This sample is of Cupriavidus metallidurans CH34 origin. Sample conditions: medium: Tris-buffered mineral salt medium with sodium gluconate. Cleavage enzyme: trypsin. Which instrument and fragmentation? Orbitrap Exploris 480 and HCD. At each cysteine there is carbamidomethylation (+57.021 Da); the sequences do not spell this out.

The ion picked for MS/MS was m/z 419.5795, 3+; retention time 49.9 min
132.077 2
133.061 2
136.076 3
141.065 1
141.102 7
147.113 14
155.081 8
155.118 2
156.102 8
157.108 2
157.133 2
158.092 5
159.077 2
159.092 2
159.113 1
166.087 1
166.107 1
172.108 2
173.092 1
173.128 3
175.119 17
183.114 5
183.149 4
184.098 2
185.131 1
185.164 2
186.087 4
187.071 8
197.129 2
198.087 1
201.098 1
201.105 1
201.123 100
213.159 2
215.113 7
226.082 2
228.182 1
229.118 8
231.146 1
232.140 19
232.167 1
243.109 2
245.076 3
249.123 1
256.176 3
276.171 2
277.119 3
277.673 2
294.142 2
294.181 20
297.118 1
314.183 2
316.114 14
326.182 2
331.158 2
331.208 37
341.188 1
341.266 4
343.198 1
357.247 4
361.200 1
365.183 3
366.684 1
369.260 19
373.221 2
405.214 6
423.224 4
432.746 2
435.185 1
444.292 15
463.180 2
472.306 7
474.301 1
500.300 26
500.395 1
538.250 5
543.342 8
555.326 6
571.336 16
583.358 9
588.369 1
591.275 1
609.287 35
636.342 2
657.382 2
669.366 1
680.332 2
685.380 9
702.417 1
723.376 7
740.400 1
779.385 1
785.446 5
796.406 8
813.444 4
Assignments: 175.119: y1 +R, 232.140: y2 +G, 331.208: y3 +V, 166.107: y3²⁺, 444.292: y4 +L, 256.176: b2 +RV, 369.260: b3 +L, 185.131: b3²⁺, 500.300: b4 +M, 571.336: b5 +A, 685.380: b6 +N, 813.444: b7 +Q, 157.108: y1-H2O, 158.092: y1-NH3, 215.113: y2-NH3, 314.183: y3-NH3, 555.326: y5-NH3, 669.366: y6-NH3, 740.400: y7-NH3, 796.406: b7-NH3, 228.182: a2, 341.266: a3, 472.306: a4, 543.342: a5, 657.382: a6, 785.446: a7
Best hit: RVLMANQLVGR
Chance of being right: 99%
Modified residues: none
Elemental formula: C53H97N19O14S
Calculated monoisotopic mass: 1255.7183 Da
Bonds covered: 9 of 10
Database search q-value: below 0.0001
Protein: Enzyme (Rmet_4770, Q1LDZ4)
Organism: Cupriavidus metallidurans
Precursor neutral mass: 1255.717 Da